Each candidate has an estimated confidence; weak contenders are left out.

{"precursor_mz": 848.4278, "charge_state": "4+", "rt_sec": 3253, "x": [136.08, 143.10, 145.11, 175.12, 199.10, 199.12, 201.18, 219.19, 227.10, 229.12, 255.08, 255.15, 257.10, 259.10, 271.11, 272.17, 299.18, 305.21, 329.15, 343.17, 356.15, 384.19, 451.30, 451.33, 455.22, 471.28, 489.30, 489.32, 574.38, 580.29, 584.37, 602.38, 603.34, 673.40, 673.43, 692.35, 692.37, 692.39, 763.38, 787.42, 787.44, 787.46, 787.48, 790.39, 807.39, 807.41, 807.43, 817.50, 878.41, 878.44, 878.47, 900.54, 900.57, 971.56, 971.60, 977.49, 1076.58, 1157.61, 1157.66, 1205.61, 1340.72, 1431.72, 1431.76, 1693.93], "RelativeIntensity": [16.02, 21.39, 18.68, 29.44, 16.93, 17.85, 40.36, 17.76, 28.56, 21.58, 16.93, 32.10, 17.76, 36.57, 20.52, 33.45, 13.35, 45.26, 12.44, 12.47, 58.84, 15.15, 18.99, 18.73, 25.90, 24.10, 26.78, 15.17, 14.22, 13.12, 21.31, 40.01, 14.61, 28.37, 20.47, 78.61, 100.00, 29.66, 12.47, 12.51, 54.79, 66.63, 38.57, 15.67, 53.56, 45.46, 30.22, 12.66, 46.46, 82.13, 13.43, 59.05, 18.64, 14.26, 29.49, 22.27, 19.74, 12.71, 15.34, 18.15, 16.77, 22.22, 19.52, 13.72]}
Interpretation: (itraq8)-PSIANLAGENSFIDNLPEEVVANSYGLPR
Confidence in the match: fairly high
Modifications: an iTRAQ 8-plex tag on the N-terminus; Molecular formula: C143[13C]7H236N39[15N]O49; Explained intensity: 35%; Cleavages seen: 10 of 28; Neutral mass: 3389.682 Da
Fragment matches: {"y6": 692.37, "y16-NH3++": 878.44, "b5": 787.46, "b6": 900.54, "b3": 602.38, "y2": 272.17, "y2-NH3": 255.15, "b7": 971.60, "y1": 175.12, "b2": 489.30, "internal-PEEV": 455.22, "b2-H2O": 471.28, "b3-H2O": 584.37, "b4": 673.43, "b11-H2O": 1340.72, "b9": 1157.66, "a3": 574.38}

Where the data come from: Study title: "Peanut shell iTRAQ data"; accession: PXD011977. The biological material was derived from Arachis hypogaea. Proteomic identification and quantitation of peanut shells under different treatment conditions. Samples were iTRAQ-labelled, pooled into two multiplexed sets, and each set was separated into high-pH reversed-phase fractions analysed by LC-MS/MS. Experimental condition: run type: fraction series; material: shell; extract: high-pH reversed-phase peptide fraction; itraq channels: mixed treatment conditions. Digestion protease: trypsin. For these measurements the instrument was TripleTOF 5600.